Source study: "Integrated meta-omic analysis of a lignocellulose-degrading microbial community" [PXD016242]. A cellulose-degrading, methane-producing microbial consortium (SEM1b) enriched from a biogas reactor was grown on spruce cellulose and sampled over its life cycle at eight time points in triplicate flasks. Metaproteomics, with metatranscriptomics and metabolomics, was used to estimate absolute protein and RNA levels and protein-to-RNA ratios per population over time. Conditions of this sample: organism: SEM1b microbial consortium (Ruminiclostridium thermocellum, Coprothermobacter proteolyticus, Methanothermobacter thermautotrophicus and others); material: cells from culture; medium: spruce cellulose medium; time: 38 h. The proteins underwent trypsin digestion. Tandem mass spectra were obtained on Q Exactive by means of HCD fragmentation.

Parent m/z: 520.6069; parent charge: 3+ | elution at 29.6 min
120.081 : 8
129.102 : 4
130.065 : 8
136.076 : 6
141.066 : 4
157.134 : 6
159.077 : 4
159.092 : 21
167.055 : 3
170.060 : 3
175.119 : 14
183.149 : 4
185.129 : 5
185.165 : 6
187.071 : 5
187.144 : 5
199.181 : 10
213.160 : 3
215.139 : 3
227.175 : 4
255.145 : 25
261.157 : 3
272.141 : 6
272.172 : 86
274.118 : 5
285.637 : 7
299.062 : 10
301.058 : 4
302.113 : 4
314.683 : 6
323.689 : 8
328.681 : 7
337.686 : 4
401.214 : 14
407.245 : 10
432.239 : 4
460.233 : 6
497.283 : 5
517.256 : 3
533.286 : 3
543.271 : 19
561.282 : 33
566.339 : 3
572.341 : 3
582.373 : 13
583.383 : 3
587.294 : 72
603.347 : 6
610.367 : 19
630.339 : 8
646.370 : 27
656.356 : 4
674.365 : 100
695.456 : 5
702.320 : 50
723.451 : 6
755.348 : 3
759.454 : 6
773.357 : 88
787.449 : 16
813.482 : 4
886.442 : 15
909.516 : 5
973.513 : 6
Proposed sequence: M[+15.9949]RGVTLIADWEPR
Est. probability: 99%
Alternatives: nothing close
Modified residues: oxidation on M1 | Monoisotopic mass: 1558.7926 Da | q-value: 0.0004 | Protein's organism: Thermoclostridium stercorarium
Peak annotations:
ion	m/z
b6	674.365
y6	773.357
y2	272.172
y4	587.294
y5	702.320
b5	561.282
a6	646.370
y2-NH3	255.145
imm W	159.092
b5-H2O	543.271
b6-CH4SO	610.367
b7	787.449
y7	886.442
y3	401.214
y1	175.119
int(LI-CO)	199.181
b6-H2O²⁺	328.681
y4-NH3²⁺	285.637
a7	759.454
int(IA-CO)	157.134
b9	973.513
b4	460.233
b7-CH4SO	723.451
b5-H2O²⁺	272.141
int(IA)	185.129
int(DW-CO)	274.118
int(AD)	187.071
b5-CH4SO	497.283
int(TL-CO)	187.144
b9-CH4SO	909.516
int(AD-CO)	159.077
b6²⁺	337.686
int(DW)	302.113
b6-H2O	656.356
a4	432.239
int(LI)	227.175
int(TL)	215.139
a5	533.286
y6-H2O	755.348